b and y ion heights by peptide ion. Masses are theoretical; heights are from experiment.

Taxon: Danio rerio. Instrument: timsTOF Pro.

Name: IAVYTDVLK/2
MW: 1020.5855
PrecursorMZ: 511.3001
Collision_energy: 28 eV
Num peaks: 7
260.197 33 y2
359.265 90 y3
474.292 13 y4
575.340 48 y5
738.403 49 y6
837.472 100 y7
908.509 81 y8

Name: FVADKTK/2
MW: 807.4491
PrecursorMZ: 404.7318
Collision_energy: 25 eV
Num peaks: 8
247.144 16 b2
248.160 9 y2
376.255 32 y3
433.208 12 b4
491.282 17 y4
562.320 100 y5
661.388 33 y6
662.351 16 b6

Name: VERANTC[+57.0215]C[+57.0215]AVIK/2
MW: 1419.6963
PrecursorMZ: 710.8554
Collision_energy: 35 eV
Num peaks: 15
229.118 44 b2
260.197 100 y2
359.265 31 y3
385.219 24 b3
430.302 51 y4
570.299 25 b5
590.333 36 y5
671.347 26 b6
831.378 11 b7
851.411 8 y7
965.454 10 y8
991.408 38 b8
1062.446 10 b9
1161.514 41 b10
1274.598 34 b11

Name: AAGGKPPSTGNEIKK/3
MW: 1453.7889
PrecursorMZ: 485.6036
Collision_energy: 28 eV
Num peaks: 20
275.208 5 y2
384.206 52 b9 2+
385.219 17 b5
388.292 17 y3
438.743 14 y8 2+
482.272 17 b6
487.269 27 y9 2+
517.334 25 y4
535.796 100 y10 2+
599.843 11 y11 2+
628.354 14 y12 2+
631.377 47 y5
656.865 33 y13 2+
688.399 5 y6
692.383 19 y14 2+
789.446 4 y7
824.426 8 b10
876.479 16 y8
973.531 27 y9
1070.584 16 y10

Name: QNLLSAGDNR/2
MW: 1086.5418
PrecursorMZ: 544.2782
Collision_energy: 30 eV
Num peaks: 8
289.162 100 y2
356.193 72 b3
461.210 24 y4
532.247 53 y5
619.279 83 y6
732.363 66 y7
845.448 65 y8
959.490 46 y9

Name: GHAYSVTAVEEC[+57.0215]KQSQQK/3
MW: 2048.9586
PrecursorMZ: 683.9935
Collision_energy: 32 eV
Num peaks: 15
195.088 24 b2
266.125 31 b3
373.711 100 y6 2+
443.725 52 b9 2+
490.262 31 y4
516.220 30 b5
572.767 57 b11 2+
618.321 49 y5
632.304 24 y10 2+
667.822 12 y11 2+
718.346 11 y12 2+
780.859 47 b14 2+
811.396 17 y14 2+
892.928 41 y15 2+
928.446 57 y16 2+

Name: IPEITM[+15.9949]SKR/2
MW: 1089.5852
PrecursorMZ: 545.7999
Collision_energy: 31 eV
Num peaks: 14
211.144 5 b2
303.214 6 y2
340.187 54 b3
390.246 34 y3
453.271 5 b4
537.281 17 y4
554.318 5 b5
638.329 95 y5
701.354 3 b6
751.413 100 y6
788.386 1 b7
880.456 20 y7
916.481 7 b8
977.508 12 y8

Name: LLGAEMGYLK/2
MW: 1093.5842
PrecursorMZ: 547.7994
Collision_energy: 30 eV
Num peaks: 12
227.175 100 b2
260.197 73 y2
423.260 39 y3
480.282 73 y4
484.277 55 b5
611.322 80 y5
615.317 32 b6
740.365 92 y6
811.402 25 y7
835.402 25 b8
868.423 65 y8
981.507 14 y9

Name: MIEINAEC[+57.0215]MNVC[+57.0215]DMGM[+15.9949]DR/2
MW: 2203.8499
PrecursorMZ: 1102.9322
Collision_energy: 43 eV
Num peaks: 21
245.132 23 b2
290.146 44 y2
374.174 100 b3
437.181 30 y3
487.258 53 b4
494.203 38 y4
601.301 8 b5
625.243 19 y5
672.339 22 b6
740.270 32 y6
801.381 58 b7
900.301 30 y7
961.412 22 b8
999.369 20 y8
1092.452 8 b9
1113.412 22 y9
1206.495 8 b10
1244.453 47 y10
1305.564 39 b11
1404.483 8 y11
1604.563 8 y13

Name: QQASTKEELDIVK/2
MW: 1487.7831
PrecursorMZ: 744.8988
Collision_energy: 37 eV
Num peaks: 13
246.181 87 y2
257.124 20 b2
359.265 100 y3
474.292 72 y4
516.241 50 b5
587.376 39 y5
644.336 93 b6
716.419 48 y6
773.379 57 b7
845.461 20 y7
973.556 50 y8
1015.505 20 b9
1130.532 39 b10

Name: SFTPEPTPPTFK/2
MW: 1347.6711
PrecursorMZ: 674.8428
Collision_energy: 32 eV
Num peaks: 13
235.108 27 b2
294.181 13 y2
336.155 100 b3
395.229 16 y3
433.208 22 b4
492.282 21 y4
562.251 47 b5
589.334 58 y5
690.382 7 y6
787.435 48 y7
916.477 28 y8
1013.530 30 y9
1114.578 25 y10

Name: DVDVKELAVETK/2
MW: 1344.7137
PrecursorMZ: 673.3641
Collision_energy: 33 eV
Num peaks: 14
248.160 93 y2
330.130 100 b3
377.203 59 y3
429.198 41 b4
476.271 22 y4
547.309 32 y5
557.293 54 b5
660.393 27 y6
686.336 34 b6
789.435 33 y7
870.457 35 b8
917.530 9 y8
969.525 10 b9
1131.626 17 y10

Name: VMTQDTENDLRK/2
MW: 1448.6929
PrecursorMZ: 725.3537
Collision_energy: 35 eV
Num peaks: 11
231.116 84 b2
303.214 49 y2
332.164 47 b3
531.325 69 y4
575.249 37 b5
645.368 63 y5
774.410 96 y6
875.458 47 y7
990.485 100 y8
1118.544 57 y9
1219.591 22 y10